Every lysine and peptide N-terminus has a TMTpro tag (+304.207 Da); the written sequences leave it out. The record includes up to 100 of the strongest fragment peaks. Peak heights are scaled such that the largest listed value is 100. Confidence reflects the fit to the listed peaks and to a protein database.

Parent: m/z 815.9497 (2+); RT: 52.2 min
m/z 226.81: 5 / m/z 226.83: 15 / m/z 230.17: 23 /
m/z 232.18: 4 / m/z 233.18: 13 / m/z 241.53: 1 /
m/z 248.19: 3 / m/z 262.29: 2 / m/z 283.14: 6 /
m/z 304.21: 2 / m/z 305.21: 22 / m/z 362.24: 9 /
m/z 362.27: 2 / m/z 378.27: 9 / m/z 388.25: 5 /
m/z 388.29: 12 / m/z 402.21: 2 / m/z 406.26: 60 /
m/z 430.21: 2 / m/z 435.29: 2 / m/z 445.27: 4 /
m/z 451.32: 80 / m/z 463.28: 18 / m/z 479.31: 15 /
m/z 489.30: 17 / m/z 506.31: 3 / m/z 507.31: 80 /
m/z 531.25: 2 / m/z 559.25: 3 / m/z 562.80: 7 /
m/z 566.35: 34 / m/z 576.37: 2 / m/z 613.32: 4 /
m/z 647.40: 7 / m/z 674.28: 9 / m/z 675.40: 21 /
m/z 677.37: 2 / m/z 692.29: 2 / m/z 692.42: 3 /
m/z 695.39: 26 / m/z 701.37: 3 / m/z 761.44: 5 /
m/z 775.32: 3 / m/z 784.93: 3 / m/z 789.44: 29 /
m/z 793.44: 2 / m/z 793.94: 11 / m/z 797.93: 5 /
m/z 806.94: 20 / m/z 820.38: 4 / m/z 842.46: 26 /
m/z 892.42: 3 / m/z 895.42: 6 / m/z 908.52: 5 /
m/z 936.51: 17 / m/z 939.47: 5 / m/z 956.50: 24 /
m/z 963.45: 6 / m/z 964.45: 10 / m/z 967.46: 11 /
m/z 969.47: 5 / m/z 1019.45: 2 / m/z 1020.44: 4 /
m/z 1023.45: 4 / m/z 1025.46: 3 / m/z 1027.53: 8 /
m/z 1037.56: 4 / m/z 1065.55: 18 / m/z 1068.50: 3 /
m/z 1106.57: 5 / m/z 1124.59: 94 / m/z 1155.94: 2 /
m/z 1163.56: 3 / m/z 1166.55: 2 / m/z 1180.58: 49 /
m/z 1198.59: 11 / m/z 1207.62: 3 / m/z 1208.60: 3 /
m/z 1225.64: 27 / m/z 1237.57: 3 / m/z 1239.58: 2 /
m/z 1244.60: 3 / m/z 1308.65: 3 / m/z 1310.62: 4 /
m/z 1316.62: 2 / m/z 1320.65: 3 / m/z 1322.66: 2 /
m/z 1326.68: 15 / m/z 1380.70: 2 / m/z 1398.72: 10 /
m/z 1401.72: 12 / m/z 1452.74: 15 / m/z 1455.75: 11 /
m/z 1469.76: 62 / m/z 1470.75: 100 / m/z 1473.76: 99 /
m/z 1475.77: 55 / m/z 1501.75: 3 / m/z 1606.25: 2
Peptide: TTPANFEDK
Estimated probability: 0.99
Molecular formula: C60[13C]14H117N13[15N]4O23
Theoretical neutral mass: 1629.8859 Da
Precursor mass error: -0.7 ppm
Explained intensity: 53%
Bonds covered: 8 of 8
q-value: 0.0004
Taxon: Bdellovibrio bacteriovorus
Neutral mass: 1629.885 Da
Order not shown by the fragments: none
Assignments: int(PAN) = 283.14, cleaved tag = 305.21, a1 = 378.27, b1 = 406.26, int(PANF) = 430.21, y1 = 451.32, a2 = 479.31, b2-18 = 489.30, b2 = 507.31, int(PANFE) = 559.25, y7^2 = 562.80, y2 = 566.35, a3 = 576.37, y8^2 = 613.32, a4 = 647.40, int(PANFED) = 674.28, b4 = 675.40, y3-18 = 677.37, y3 = 695.39, a5 = 761.44, b5 = 789.44, prec-18^2 = 806.94, y4 = 842.46, a6 = 908.52, b6 = 936.51, y5-17 = 939.47, y5 = 956.50, y6 = 1027.53, a7 = 1037.56, b7 = 1065.55, y7-18 = 1106.57, y7 = 1124.59, b8 = 1180.58, y8-18 = 1207.62, y8 = 1225.64

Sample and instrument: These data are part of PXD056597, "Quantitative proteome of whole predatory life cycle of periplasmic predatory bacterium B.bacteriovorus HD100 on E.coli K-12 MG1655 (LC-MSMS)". Origin (species): Bdellovibrio bacteriovorus HD100. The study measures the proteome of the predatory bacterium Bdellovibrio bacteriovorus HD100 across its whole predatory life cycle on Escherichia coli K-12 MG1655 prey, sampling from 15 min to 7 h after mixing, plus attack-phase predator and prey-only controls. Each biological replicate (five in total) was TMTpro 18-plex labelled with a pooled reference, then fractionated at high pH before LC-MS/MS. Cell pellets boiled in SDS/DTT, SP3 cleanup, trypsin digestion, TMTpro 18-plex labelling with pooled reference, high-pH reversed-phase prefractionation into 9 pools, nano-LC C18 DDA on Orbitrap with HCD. Enzyme: trypsin. What were the spectra measured on? Orbitrap Fusion Lumos.